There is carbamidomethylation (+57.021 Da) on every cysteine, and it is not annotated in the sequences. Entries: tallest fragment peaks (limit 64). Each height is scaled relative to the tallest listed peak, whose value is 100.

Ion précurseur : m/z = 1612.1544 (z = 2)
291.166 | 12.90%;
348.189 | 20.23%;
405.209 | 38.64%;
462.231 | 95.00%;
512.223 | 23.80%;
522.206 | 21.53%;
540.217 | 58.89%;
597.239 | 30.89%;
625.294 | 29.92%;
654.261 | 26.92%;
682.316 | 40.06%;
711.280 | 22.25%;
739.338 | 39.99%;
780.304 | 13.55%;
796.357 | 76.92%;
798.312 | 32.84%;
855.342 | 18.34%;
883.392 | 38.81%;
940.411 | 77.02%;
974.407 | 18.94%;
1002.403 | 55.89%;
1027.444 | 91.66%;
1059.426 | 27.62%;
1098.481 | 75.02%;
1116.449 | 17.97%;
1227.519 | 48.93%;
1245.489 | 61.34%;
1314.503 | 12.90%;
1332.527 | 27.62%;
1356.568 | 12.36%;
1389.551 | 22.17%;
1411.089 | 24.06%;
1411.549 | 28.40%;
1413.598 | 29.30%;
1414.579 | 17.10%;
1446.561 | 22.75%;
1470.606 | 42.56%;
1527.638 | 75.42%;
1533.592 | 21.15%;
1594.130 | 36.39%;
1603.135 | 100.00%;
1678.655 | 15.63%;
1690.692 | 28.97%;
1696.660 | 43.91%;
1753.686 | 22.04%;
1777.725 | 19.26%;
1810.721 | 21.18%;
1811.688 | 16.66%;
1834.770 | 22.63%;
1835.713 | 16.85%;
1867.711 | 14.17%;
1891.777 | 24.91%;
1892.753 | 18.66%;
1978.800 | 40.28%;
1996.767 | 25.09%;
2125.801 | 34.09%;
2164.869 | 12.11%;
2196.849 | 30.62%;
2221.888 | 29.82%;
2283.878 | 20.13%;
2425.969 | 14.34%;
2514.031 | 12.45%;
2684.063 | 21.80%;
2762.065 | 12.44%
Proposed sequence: GGSGGSHGGGSGFGGESGGSYGGGEEASGSGGGYGGGSGK (confidence 0.90)
Formula: C127H183N43O57; Precursor error: +6.2 ppm; Explained intensity: 91%; From protein: Keratin, type I cytoskeletal 9 (KRT9, P35527); Protein positions: 580-619; Organism: Homo sapiens; Precursor neutral mass: 3222.294 Da; Order not fixed by the main ion series: G1-H7, S38-K40
Assignments:
mz,ion
1603.14,precursor-H2O^2
462.23,y6
1027.44,y13
940.41,y12
796.36,y10
1527.64,y19
1098.48,y14
1245.49,b16
540.22,b7
1002.40,b13
1227.52,y15
1696.66,b21
1470.61,y18
1978.80,y24
682.32,y8
739.34,y9
883.39,y11
405.21,y5
2125.80,b26
798.31,b11
597.24,b8
2196.85,b27
625.29,y7
2221.89,y27
1413.60,y17
1690.69,y20
1059.43,b14
1332.53,b17
654.26,b9
1996.77,b25
1891.78,y23
512.22,a7
1446.56,b19
711.28,b10
1389.55,b18
1753.69,b22
2684.06,y33
522.21,b7-H2O
1810.72,b23
1533.59,b20
348.19,y4
2283.88,b28
1777.73,y21
974.41,a13
855.34,b12
1116.45,b15
1678.66,b21-H2O
2425.97,y29
1867.71,b24
780.30,b11-H2O
291.17,y3
1314.50,b17-H2O
2762.07,b34
1356.57,y16
2164.87,y26

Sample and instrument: Sample: Homo sapiens. Sample details: strain: HEK293T; material: cells (immunoprecipitate gel band); extract: anti-FLAG immunoprecipitation. The proteins had been digested by trypsin. Acquisition: HCD on Q Exactive HF.